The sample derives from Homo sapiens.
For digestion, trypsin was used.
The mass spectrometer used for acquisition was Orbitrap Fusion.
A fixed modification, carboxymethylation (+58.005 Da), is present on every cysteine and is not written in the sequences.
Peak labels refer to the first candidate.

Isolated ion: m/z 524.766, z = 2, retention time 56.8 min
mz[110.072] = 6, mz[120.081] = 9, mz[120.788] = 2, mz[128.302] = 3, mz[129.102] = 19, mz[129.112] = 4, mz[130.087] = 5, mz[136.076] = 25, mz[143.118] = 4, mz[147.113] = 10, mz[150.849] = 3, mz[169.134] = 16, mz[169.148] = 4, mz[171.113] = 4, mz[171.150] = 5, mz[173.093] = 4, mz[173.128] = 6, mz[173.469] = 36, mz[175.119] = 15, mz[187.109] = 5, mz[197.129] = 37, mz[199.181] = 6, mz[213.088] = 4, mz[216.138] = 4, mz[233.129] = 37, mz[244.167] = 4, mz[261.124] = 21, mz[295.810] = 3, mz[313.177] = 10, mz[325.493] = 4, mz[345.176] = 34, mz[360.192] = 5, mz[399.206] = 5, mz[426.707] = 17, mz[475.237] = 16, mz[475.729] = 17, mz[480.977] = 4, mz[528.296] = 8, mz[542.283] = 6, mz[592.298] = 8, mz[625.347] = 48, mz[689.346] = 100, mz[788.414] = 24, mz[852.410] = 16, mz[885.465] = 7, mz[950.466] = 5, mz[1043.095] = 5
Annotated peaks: [(175.119, "y1"), (592.298, "y5"), (689.346, "y6"), (345.176, "y6(2+)"), (852.410, "y7"), (426.707, "y7(2+)"), (475.237, "y8(2+)"), (197.129, "b2"), (360.192, "b3"), (528.296, "y5-CH4SO"), (625.347, "y6-CH4SO"), (313.177, "y6-CH4SO(2+)"), (788.414, "y7-CH4SO"), (885.465, "y8-CH4SO"), (169.134, "a2"), (233.129, "int. PY-CO"), (261.124, "int. PY"), (136.076, "imm(Y)")]
Suggested sequence: VPYPGM[Oxidation]VNR (confident)
Mods: oxidation on M6; Calculated mass: 1047.5172 Da; Intensity explained: 69%; Bonds covered: 5 of 8; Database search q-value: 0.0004